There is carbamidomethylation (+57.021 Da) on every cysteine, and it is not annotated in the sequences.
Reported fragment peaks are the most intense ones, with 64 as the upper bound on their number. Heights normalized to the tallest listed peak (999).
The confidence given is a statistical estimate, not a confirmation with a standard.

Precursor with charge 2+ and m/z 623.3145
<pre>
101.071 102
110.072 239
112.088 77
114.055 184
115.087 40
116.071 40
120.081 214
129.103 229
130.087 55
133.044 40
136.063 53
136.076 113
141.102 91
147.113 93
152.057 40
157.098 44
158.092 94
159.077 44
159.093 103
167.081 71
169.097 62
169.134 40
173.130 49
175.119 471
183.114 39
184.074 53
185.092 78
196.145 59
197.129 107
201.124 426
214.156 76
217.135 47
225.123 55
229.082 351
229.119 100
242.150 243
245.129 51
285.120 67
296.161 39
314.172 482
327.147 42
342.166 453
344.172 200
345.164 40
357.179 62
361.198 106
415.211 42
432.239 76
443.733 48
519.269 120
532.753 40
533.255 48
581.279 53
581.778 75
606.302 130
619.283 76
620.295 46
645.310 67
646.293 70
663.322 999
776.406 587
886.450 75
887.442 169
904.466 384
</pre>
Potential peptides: {"[Acetyl]-ADIQIGSSAWR": "99%"}
Chemical formula: C54H84N16O18; Calculated monoisotopic mass: 1244.6150 Da; Mass error: -0.4 ppm; Bond coverage: 10 of 10; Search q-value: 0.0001; Protein's organism: Neurospora crassa; Neutral mass: 1244.614 Da; Residues the ladder does not order: none
Ion assignments: y(1)+ at 175.119 | y(2)+ at 361.198 | y(3)+ at 432.239 | y(4)+ at 519.269 | y(5)+ at 606.302 | y(6)+ at 663.322 | y(7)+ at 776.406 | y(8)+ at 904.466 | b(1)+ at 114.055 | b(2)+ at 229.082 | b(3)+ at 342.166 | y(1)-NH3+ at 158.092 | y(2)-NH3+ at 344.172 | y(3)-NH3+ at 415.211 | y(6)-H2O+ at 645.310 | y(6)-NH3+ at 646.293 | y(8)-H2O+ at 886.450 | y(8)-NH3+ at 887.442 | y(8)-H2O++ at 443.733 | a(3)+ at 314.172 | int(SA) at 159.077 | int(DI-CO) at 201.124 | int(IQ-CO) at 214.156 | int(DI) at 229.119 | int(IQ) at 242.150 | int(DIQ) at 357.179 | immonium Q at 101.071 | immonium R-NH3 at 112.088 | immonium W at 159.093

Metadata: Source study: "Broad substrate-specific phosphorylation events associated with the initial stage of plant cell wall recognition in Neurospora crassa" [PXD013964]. Sample from Neurospora crassa. Proteins were proteolysed with trypsin. MS used: Q Exactive.